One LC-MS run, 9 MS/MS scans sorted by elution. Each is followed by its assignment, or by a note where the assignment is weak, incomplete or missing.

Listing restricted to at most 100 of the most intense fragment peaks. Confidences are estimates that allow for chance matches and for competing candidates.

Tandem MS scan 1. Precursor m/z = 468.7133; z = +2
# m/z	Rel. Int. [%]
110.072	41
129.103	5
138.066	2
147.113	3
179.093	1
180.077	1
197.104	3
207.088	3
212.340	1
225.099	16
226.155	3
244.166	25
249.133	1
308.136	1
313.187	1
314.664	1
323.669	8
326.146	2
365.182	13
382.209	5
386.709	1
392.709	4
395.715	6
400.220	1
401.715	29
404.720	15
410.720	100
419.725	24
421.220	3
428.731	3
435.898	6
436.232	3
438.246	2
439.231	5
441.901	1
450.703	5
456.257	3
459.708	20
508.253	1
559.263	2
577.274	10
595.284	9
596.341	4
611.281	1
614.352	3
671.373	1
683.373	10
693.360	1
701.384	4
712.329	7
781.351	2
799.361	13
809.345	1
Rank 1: HSTLSS(+79.97)PK - 0.85 or HSTLS(+79.97)SPK - 0.15
Modified residues: phosphorylation on S6; Taxon: Homo sapiens; Residues the ladder does not order: S5-S6
Fragment matches for the leading candidate:
147.113,y1
244.166,y2
611.281,y5
712.329,y6
799.361,y7
225.099,b2
326.146,b3
439.231,b4
129.103,y1-18
226.155,y2-18
313.187,y3-98
400.220,y4-98
614.352,y6-98
701.384,y7-98
781.351,y7-18
207.088,b2-18
308.136,b3-18
421.220,b4-18
508.253,b5-18
595.284,b6-98
197.104,a2
419.725,prec-98^2
459.708,prec-18^2
110.072,imm. H

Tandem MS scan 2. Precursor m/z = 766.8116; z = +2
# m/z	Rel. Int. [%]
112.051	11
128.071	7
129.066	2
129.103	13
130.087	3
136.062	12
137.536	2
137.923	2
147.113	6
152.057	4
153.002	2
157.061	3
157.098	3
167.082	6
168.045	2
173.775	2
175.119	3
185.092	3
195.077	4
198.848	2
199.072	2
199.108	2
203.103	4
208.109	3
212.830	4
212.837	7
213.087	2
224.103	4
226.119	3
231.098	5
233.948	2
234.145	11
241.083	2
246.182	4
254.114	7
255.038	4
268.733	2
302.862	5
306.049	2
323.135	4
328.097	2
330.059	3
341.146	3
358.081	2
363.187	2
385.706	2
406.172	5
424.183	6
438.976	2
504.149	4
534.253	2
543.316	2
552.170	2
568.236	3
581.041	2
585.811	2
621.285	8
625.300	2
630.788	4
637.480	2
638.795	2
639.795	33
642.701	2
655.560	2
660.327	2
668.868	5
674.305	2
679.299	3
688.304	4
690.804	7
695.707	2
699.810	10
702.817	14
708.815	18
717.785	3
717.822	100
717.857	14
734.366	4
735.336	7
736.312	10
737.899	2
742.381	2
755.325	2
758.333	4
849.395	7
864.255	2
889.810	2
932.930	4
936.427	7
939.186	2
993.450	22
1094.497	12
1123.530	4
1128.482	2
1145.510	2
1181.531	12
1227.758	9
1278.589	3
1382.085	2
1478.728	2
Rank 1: SS(+79.97)PSTGSLDSGNESK - 0.90 or S(+79.97)SPSTGSLDSGNESK - 0.05
Modified residues: phosphorylation on S2; Taxon: Homo sapiens; Residues the ladder does not order: S1-S2, G11-N12
Fragment matches for the leading candidate:
147.113,y1
234.145,y2
363.187,y3
534.253,y5
621.285,y6
736.312,y7
849.395,y8
936.427,y9
993.450,y10
1094.497,y11
1181.531,y12
1278.589,y13
639.795,y13^2
255.038,b2
129.103,y1-18
130.087,y1-17
630.788,y13-18^2
674.305,y14-98^2
157.061,b2-98
254.114,b3-98
341.146,b4-98
717.822,prec-98^2
157.098,internal PS-28
167.082,internal PS-18
185.092,internal PS

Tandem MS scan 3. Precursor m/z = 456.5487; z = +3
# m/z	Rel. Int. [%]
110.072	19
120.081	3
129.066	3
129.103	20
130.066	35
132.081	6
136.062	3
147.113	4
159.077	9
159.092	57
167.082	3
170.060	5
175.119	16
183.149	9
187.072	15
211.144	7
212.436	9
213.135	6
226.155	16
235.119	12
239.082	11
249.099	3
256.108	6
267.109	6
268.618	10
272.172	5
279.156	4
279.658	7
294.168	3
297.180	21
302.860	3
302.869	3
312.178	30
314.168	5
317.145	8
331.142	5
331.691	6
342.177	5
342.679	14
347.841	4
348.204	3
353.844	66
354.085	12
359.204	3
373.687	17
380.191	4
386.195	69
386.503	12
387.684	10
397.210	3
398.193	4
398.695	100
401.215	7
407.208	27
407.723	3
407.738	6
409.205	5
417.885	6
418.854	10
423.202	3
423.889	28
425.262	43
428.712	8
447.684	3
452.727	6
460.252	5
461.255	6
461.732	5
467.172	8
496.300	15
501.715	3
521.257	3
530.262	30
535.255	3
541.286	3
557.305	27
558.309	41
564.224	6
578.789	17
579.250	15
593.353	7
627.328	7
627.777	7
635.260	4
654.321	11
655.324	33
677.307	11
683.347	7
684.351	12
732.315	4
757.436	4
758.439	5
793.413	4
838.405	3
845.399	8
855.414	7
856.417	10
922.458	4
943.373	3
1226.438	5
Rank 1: LPHEMS(+79.97)PALHR - 0.99
Modified residues: phosphorylation on S6; Taxon: Homo sapiens; Residues the ladder does not order: E4-S6
Fragment matches:
175.119,y1
312.178,y2
425.262,y3
213.135,y3^2
496.300,y4
593.353,y5
297.180,y5^2
579.250,y9^2
386.503,y9^3
627.777,y10^2
418.854,y10^3
211.144,b2
348.204,b3
943.373,b8
294.168,y2-18
331.691,y6-98^2
793.413,y7-98
397.210,y7-98^2
922.458,y8-98
461.732,y8-98^2
501.715,y8-18^2
530.262,y9-98^2
578.789,y10-98^2
677.307,b6-98
387.684,b7-98^2
845.399,b8-98
423.202,b8-98^2
183.149,a2
423.889,prec-98^3
110.072,imm. H

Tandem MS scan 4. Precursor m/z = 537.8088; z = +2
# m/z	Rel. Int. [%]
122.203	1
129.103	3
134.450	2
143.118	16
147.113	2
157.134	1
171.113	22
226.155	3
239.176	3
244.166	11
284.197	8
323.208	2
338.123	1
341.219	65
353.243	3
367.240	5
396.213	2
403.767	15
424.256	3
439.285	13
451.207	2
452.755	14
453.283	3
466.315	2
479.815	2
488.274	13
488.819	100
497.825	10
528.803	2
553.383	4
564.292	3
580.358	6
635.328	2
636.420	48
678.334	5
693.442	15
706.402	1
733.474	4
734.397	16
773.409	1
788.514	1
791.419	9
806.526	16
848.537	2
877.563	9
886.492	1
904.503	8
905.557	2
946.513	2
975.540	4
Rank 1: VAIIRT(+79.97)PPK - 0.99
Modified residues: phosphorylation on T6; Taxon: Homo sapiens; Residues the ladder does not order: none
Fragment matches:
147.113,y1
244.166,y2
341.219,y3
678.334,y5
791.419,y6
396.213,y6^2
904.503,y7
452.755,y7^2
975.540,y8
488.274,y8^2
171.113,b2
284.197,b3
553.383,b5
734.397,b6
129.103,y1-18
226.155,y2-18
323.208,y3-18
424.256,y4-98
580.358,y5-98
693.442,y6-98
773.409,y6-18
806.526,y7-98
886.492,y7-18
403.767,y7-98^2
877.563,y8-98
439.285,y8-98^2
636.420,b6-98
733.474,b7-98
367.240,b7-98^2
143.118,a2
706.402,a6
488.819,prec-98^2
528.803,prec-18^2
338.123,internal RT(+79.97)
451.207,internal IRT(+79.97)
564.292,internal IIRT(+79.97)

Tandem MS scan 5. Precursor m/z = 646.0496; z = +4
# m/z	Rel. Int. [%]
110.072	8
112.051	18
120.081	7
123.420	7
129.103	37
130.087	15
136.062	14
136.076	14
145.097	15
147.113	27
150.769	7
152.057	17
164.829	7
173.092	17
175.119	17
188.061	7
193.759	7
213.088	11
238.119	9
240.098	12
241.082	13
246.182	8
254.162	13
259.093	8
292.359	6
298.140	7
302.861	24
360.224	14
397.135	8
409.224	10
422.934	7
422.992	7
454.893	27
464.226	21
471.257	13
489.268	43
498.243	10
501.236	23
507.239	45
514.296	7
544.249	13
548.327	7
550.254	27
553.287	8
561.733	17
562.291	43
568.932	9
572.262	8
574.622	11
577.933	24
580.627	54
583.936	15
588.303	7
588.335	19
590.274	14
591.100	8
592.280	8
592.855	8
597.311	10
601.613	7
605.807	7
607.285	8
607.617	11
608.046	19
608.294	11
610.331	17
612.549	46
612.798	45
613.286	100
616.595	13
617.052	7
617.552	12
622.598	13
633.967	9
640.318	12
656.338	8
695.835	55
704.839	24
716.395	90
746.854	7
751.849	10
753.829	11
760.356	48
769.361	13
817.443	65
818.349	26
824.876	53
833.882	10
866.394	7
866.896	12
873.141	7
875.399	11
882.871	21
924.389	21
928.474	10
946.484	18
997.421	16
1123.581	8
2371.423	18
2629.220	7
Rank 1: KKSEHPESSLSS(+79.97)EEETAGVENVK - 0.75 or KKSEHPESSLS(+79.97)SEEETAGVENVK - 0.15
Taxon: Homo sapiens
Fragment matches for the leading candidate:
147.113,y1
246.182,y2
360.224,y3
489.268,y4
588.335,y5
716.395,y7
817.443,y8
409.224,y8^2
946.484,y9
129.103,b2^2
610.331,b5
1123.581,b10
562.291,b10^2
605.807,b11^2
753.829,b13^2
818.349,b14^2
882.871,b15^2
622.598,b16^3
997.421,b18^2
130.087,y1-17
471.257,y4-18
928.474,y9-18
553.287,b10-18^2
640.318,b12-98^2
704.839,b13-98^2
769.361,b14-98^2
833.882,b15-98^2
924.389,b16-18^2
110.072,imm. H

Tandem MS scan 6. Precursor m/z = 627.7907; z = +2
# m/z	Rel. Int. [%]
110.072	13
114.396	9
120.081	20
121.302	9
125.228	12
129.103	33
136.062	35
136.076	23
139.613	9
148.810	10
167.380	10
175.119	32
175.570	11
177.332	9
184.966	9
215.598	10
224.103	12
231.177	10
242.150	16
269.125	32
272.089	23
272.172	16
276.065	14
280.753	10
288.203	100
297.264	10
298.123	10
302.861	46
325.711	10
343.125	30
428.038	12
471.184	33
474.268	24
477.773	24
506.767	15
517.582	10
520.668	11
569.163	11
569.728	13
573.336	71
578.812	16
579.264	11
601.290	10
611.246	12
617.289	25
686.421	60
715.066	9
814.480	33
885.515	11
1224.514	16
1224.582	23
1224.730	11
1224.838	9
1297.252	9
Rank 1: SDS(+79.97)AQIVADIR - 0.90 or S(+79.97)DSAQIVADIR - 0.10
Modified residues: phosphorylation on S3; Taxon: Homo sapiens; Residues the ladder does not order: S1-S3, A8-D9
Fragment matches for the leading candidate:
175.119,y1
288.203,y2
474.268,y4
573.336,y5
686.421,y6
814.480,y7
885.515,y8
569.163,b5
477.773,y9-98^2
272.089,b3-98
343.125,b4-98
471.184,b5-98
242.150,internal QI

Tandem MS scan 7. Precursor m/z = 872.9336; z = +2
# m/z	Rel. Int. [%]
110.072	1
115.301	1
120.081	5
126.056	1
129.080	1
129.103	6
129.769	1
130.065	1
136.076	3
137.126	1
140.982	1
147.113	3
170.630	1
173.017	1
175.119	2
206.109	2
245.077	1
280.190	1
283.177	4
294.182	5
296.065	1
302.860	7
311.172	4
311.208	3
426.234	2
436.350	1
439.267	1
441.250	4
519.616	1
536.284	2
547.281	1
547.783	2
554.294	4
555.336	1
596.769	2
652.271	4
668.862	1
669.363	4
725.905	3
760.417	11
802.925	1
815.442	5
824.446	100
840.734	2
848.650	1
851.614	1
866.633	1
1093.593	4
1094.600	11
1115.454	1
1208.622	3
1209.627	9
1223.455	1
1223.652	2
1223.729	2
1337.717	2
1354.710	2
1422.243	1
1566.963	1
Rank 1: AGS(+79.97)LKDPEIAELFFK - 0.99
Modified residues: phosphorylation on S3; Taxon: Homo sapiens; Residues the ladder does not order: A1-S3, P7-L12
Fragment matches:
147.113,y1
294.182,y2
441.250,y3
1093.593,y9
1208.622,y10
668.862,y11^2
296.065,b3
652.271,b6
129.103,y1-18
311.172,b4-98
439.267,b5-98
554.294,b6-98
547.281,b11-98^2
120.081,imm. F
547.783,b11-98^2 iso1

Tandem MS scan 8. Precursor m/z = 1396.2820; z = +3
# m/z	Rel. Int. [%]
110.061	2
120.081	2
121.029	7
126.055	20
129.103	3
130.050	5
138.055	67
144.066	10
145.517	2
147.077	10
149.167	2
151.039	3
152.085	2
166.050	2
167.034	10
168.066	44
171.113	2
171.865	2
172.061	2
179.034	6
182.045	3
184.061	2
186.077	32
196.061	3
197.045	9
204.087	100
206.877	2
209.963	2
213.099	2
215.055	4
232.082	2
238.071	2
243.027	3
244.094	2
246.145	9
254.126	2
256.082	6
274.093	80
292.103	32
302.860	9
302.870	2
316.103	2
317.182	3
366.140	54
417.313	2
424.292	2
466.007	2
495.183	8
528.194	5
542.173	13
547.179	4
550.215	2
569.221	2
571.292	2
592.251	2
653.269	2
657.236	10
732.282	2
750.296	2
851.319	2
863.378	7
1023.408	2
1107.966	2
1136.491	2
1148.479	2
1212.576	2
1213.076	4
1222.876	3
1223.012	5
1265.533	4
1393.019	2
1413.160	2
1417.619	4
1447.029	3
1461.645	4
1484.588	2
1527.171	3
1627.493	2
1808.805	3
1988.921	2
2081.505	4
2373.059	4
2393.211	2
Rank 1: ADDTFEALC(+57.02)IEPFSS(+79.97)PPELPDVMKPQDSGSSANEQAVQ - 0.70 or ADDTFEALC(+57.02)IEPFS(+79.97)SPPELPDVMKPQDSGSSANEQAVQ - 0.15
Taxon: Homo sapiens
Fragment matches for the leading candidate:
147.077,y1
246.145,y2
317.182,y3
1417.619,y14
1212.576,y23^2
1461.645,y27^2
550.215,b5
750.296,b7
863.378,b8
1023.408,b9
1136.491,b10
1265.533,b11
130.050,y1-17
732.282,b7-18
120.081,imm. F
1213.076,y23^2 iso1

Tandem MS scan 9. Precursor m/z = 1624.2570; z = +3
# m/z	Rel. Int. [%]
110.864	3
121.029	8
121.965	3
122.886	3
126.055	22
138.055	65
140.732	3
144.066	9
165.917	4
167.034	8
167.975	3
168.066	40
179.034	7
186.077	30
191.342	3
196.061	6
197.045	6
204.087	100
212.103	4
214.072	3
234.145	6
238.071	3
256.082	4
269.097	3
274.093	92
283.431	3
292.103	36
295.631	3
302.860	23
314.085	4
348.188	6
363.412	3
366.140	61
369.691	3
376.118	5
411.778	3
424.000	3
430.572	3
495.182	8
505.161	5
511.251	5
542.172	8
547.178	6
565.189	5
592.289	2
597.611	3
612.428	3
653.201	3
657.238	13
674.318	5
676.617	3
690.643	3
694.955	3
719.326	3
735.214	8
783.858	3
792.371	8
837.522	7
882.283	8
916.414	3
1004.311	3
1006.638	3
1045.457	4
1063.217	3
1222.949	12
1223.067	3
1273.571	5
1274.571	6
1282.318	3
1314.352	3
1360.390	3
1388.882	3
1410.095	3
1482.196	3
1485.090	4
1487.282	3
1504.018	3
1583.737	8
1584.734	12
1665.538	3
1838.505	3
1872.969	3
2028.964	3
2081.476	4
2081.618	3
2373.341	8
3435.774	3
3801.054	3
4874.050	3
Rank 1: (+42.01)-SDMEDDFMC(+57.02)DDEEDYDLEYSEDSNS(+79.97)EPNVDLENQYYNSK - 0.45 or (+42.01)-SDMEDDFMC(+57.02)DDEEDYDLEYSEDS(+79.97)NSEPNVDLENQYYNSK - 0.15 or (+42.01)-SDMEDDFMC(+57.02)DDEEDYDLEYS(+79.97)EDSNSEPNVDLENQYYNSK - 0.15 or (+42.01)-SDMEDDFMC(+57.02)DDEEDYDLEY(+79.97)SEDSNSEPNVDLENQYYNSK - 0.05
Taxon: Homo sapiens
Fragment matches for the leading candidate:
234.145,y2
348.188,y3
511.251,y4
674.318,y5
916.414,y7
1045.457,y8
1273.571,y10
1583.737,y13
792.371,y13^2
376.118,b3
505.161,b4
735.214,b6
882.283,b7
783.858,y13-17^2
1274.571,y10 iso1
1584.734,y13 iso1

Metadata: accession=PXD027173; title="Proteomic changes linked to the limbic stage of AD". Source species: Homo sapiens. Digestion protease: trypsin. Precursors were fragmented using HCD; instrument: Q Exactive HF.